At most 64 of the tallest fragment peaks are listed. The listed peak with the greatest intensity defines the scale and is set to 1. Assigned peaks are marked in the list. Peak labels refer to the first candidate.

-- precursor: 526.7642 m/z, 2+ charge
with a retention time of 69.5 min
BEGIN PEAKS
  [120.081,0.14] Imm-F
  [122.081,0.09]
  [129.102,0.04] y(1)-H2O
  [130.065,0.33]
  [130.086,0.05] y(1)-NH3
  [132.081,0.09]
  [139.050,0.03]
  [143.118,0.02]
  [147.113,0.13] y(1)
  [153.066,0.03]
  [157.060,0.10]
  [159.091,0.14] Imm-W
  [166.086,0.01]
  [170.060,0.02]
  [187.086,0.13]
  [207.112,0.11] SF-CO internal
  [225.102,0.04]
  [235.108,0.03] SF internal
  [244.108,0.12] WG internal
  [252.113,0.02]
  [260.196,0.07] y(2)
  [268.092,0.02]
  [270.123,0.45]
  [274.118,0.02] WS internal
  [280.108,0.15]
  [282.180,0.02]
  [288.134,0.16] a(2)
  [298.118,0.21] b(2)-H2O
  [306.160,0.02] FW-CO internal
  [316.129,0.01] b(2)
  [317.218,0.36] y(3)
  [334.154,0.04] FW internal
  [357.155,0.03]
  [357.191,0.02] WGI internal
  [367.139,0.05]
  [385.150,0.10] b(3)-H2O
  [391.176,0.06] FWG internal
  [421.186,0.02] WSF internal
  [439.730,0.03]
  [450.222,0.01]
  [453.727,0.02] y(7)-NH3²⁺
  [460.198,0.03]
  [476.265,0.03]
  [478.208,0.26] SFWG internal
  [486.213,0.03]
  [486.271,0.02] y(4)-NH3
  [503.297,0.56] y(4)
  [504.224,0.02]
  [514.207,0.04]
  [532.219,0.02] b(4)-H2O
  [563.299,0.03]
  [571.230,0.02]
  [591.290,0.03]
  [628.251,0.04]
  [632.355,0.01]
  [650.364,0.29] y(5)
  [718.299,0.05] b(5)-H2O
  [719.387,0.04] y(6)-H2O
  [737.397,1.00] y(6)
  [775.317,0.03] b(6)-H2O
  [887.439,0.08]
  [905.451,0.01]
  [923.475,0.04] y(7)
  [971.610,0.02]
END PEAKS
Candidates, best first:
#1 EWSFWGIK, probability 99%
Modifications: none
Elemental formula: C53H69N11O12
Calculated monoisotopic mass: 1051.5127 Da
Precursor error: +1.1 ppm
Share of listed intensity explained: 67%
Bond coverage: 7 of 7
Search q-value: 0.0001
Species: Staphylococcus aureus
Observed mass: 1051.514 Da
Residues the ladder does not order: none

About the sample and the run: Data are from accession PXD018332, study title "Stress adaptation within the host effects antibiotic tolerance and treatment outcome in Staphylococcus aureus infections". The biological material was derived from Staphylococcus aureus. The study asks how host-mediated stress (acidic pH, neutrophils, murine abscesses) and antibiotic treatment promote antibiotic-tolerant persisters in Staphylococcus aureus. Proteomics of insoluble protein fractions was used to link protein aggregation with dormancy and regrowth. Recorded for this sample: extract: insoluble protein fraction, trypsin digest. The proteins underwent trypsin digestion. Instrument used: Q Exactive.